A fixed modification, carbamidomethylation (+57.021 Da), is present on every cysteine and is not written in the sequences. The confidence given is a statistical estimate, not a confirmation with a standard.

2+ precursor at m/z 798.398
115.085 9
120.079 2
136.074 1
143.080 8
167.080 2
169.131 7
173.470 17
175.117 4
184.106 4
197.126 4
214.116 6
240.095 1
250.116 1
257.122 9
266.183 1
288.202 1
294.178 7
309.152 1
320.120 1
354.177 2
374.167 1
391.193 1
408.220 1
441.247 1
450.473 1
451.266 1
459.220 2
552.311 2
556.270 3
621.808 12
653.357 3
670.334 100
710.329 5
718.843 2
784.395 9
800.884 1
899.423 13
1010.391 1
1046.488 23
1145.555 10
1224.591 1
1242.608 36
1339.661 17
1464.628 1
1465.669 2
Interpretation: (carb)-VNPPVFDMTTYLR - very likely
Explained intensity: 87%; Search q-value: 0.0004; Residues whose order the peaks leave open: none
Fragment ions:
  175.117 y1 +R
  288.202 y2 +L
  451.266 y3 +Y
  552.311 y4 +T
  653.357 y5 +T
  784.395 y6 +M
  899.423 y7 +D
  1046.488 y8 +F
  1145.555 y9 +V
  1242.608 y10 +P
  621.808 y10 2+
  1339.661 y11 +P
  670.334 y11 2+
  143.080 b1 +(carb)-V
  257.122 b2 +N
  354.177 b3 +P
  1224.591 y10-H2O
  718.843 y12-NH3 2+
  240.095 b2-NH3
  115.085 a1
  169.131 internal PV-CO
  197.126 internal PV
  294.178 internal PPV
  309.152 internal NPP
  408.220 internal NPPV
  441.247 internal PPVF
  459.220 internal PVFD
  556.270 internal PPVFD
  120.079 imm F
  136.074 imm Y

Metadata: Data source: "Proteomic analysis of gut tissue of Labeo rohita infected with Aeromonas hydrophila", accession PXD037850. Sample: Labeo rohita. The sample: material: intestine tissue; treatment: vehicle (PBS injection); time: 48 hours post infection. The sample was digested using trypsin. Instrument used: Orbitrap Fusion. Fragmentation used: HCD.